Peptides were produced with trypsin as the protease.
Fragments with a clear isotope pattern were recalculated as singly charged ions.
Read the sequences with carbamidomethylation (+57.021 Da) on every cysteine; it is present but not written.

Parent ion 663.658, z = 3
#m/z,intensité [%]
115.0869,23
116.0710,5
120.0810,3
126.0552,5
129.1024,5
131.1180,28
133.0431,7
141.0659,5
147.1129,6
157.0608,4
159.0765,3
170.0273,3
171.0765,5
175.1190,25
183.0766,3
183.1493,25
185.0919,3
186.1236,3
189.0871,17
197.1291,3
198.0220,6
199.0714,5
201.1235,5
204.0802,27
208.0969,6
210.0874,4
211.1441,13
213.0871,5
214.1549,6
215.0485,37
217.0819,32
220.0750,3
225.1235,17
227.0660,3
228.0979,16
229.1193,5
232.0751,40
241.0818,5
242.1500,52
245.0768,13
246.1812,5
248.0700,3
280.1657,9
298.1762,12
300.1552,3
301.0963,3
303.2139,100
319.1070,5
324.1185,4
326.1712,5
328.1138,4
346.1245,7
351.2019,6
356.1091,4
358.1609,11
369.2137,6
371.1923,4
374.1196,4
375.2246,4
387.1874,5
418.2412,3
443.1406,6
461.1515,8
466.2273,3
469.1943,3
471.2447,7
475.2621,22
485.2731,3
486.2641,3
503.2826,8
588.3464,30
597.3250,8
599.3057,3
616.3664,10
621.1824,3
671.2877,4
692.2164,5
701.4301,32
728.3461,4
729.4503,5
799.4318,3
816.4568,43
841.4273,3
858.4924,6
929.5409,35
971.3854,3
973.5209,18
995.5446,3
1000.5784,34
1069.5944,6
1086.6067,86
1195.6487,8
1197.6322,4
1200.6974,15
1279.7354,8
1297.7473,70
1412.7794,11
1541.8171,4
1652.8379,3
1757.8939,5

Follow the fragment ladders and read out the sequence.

In neutral form, the 3+ precursor at m/z 663.658 has a mass of 1987.952 Da.

The y-ion series, read from the C-terminus, with a start of 19.018 (water plus a proton):
y1 175.1190: +156.1012 = R
y2 303.2139: +128.0949 = K
y3 418.2412: +115.0273 = D
y4 475.2621: +57.0209 = G
y5 588.3464: +113.0843 = L/I
y6 701.4301: +113.0837 = L/I
y7 816.4568: +115.0267 = D
y8 929.5409: +113.0841 = L/I
y9 1000.5784: +71.0375 = A
y11 1200.6974: +200.1190 = maybe L/I + S, or T + V; order not shown
y12 1297.7473: +97.0499 = P
y13 1412.7794: +115.0321 = D
y14 1541.8171: +129.0377 = E
y16 1757.8939: +216.0768 = maybe D + T, or E + S; order not shown
Between the last y ion and the whole peptide (MH+): 231.07 = maybe A + C(+57.02); order not shown

With a proton (1.007) as the starting point, the b ladder from the N-terminus reads:
b2 232.0751: +231.0678 = maybe A + C(+57.02); order not shown
b3 319.1070: +87.0319 = S
b 692.2164: +373.1094 = residues left unassigned

Joining the ladders at b 319.1070 and y 1541.8171: 129.04 = E

These singly charged ions give only part of the sequence: <gap 231.0678>SEEDP<gap 200.1190>ALDLLGDKR. Leu and Ile weigh the same, so both are written L.

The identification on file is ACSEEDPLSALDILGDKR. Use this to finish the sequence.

- AC[+57.0215]: calculated 231.068, observed 231.0678
- LS: calculated 200.116, observed 200.1190
The whole peptide comes to 1987.952 Da, against 1987.952 measured.

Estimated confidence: 99%
Identified fragments:
immonium C(cam) 133.0431
int(SA-H2O) 141.0659
int(SA) 159.0765
y1 175.1190
int(PL-CO) 183.1493
int(DP-CO) 185.0919
int(SE-CO) 189.0871
int(SE-H2O) 199.0714
int(LS) 201.1235
a2 204.0802
int(PL) 211.1441
int(DP) 213.0871
int(SE) 217.0819
int(CS-CO) 220.0750
int(ED-H2O) 227.0660
int(LD) 229.1193
b2 232.0751
int(ED) 245.0768
int(CS) 248.0700
int(PLS-H2O) 280.1657
int(PLS) 298.1762
int(ALD) 300.1552
b3-H2O 301.0963
y2 303.2139
b3 319.1070
int(DPL) 326.1712
int(SEE-H2O) 328.1138
int(SEE) 346.1245
int(EED-H2O) 356.1091
int(PLSA) 369.2137
int(EED) 374.1196
int(SALD) 387.1874
y3 418.2412
int(SEED) 461.1515
y4 475.2621
y5 588.3464
int(PLSALD) 597.3250
b6 692.2164
y6 701.4301
y7-NH3 799.4318
y7 816.4568
y8 929.5409
b9-H2O 971.3854
y9 1000.5784
y10-H2O 1069.5944
y11 1200.6974
y12-H2O 1279.7354
y12 1297.7473
y13 1412.7794
y14 1541.8171
y15-H2O 1652.8379
y16 1757.8939